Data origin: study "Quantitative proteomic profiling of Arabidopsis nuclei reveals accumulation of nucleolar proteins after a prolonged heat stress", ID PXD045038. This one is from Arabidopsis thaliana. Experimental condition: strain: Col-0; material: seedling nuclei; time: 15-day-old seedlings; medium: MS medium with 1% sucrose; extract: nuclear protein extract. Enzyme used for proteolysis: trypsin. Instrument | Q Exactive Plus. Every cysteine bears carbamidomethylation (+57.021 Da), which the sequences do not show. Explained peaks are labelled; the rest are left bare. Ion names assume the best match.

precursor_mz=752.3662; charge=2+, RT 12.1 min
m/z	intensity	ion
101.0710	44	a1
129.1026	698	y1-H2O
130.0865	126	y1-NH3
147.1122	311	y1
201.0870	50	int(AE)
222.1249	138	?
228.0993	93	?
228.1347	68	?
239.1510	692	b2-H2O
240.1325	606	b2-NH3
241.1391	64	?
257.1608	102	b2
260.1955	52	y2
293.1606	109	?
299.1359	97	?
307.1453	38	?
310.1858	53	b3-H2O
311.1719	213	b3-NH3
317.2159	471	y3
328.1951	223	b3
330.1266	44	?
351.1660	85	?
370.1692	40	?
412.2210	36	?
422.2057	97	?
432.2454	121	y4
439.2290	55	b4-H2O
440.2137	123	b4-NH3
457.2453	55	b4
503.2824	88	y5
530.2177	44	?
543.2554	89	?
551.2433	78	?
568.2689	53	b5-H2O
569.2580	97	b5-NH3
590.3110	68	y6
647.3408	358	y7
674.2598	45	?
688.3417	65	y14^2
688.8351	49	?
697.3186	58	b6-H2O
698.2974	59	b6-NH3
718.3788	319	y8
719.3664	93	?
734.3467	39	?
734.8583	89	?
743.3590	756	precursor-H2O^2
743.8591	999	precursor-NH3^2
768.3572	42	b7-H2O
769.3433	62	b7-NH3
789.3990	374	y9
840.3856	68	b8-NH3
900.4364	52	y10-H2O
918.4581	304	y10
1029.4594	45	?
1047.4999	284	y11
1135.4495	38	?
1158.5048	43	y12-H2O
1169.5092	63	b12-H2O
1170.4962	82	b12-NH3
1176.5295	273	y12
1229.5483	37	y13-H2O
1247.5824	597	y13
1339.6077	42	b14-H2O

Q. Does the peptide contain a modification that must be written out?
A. No modifications to list.

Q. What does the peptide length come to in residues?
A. Peptide length = 15 residues.

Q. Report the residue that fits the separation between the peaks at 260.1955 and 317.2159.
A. Here the gap is 57.0204, a match for glycine (G) with its residue mass of 57.0215.

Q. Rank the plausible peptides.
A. {"QKAEEEAAGSADGLK": "99%"}